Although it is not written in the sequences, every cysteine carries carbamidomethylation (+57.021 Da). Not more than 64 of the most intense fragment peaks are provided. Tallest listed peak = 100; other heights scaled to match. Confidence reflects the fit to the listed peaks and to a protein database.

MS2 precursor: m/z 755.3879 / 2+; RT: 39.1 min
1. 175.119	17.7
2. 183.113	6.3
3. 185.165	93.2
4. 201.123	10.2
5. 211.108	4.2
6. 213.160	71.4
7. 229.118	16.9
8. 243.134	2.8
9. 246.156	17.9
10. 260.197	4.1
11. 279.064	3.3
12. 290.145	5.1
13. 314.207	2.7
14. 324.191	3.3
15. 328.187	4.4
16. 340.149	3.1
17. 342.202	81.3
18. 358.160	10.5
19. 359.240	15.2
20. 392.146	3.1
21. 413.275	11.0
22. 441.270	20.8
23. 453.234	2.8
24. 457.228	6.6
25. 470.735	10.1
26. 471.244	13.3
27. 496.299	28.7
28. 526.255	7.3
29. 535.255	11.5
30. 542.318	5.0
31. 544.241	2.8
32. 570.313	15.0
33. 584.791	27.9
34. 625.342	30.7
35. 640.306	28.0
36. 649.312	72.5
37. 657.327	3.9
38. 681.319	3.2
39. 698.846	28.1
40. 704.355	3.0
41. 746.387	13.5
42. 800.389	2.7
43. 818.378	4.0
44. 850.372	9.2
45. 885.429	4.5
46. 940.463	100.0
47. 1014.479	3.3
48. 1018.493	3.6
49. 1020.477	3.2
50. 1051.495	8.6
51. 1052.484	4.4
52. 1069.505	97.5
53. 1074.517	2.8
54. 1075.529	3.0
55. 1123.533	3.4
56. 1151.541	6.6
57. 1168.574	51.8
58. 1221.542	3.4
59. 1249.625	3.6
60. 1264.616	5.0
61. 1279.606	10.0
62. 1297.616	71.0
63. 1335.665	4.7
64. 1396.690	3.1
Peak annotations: y(1) = 175.119 | y(2) = 246.156 | y(3) = 359.240 | y(4) = 496.299 | y(5) = 625.342 | y(7) = 940.463 | y(7) 2+ = 470.735 | y(8) = 1069.505 | y(8) 2+ = 535.255 | y(9) = 1168.574 | y(9) 2+ = 584.791 | y(10) = 1297.616 | y(10) 2+ = 649.312 | y(11) = 1396.690 | y(11) 2+ = 698.846 | b(2) = 213.160 | b(3) = 342.202 | b(4) = 441.270 | b(5) = 570.313 | b(7) = 885.429 | b(8) = 1014.479 | b(9) = 1151.541 | b(10) = 1264.616 | b(11) = 1335.665 | y(8)-H2O = 1051.495 | y(8)-NH3 = 1052.484 | y(8)-H2O 2+ = 526.255 | y(10)-H2O = 1279.606 | y(10)-H2O 2+ = 640.306 | b(3)-H2O = 324.191 | a(2) = 185.165 | a(3) = 314.207 | a(4) = 413.275 | a(5) = 542.318 | precursor-H2O 2+ = 746.387 | VE-CO internal = 201.123 | VE-H2O internal = 211.108 | VE internal = 229.118 | VEV internal = 328.187 | EVE-H2O internal = 340.149 | EVE internal = 358.160 | VEVE internal = 457.228 | EVEW internal = 544.241
First choice: LVEVEWEEHLAR
Assignment confidence: firm
Competing matches: nothing close
Chemical formula: C68H104N18O21
Precursor error: -0.7 ppm
Stretches of unproven order: W6-E7

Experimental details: Sample conditions: run type: standard. Fragmentation was done with HCD. Source: synthetic peptides.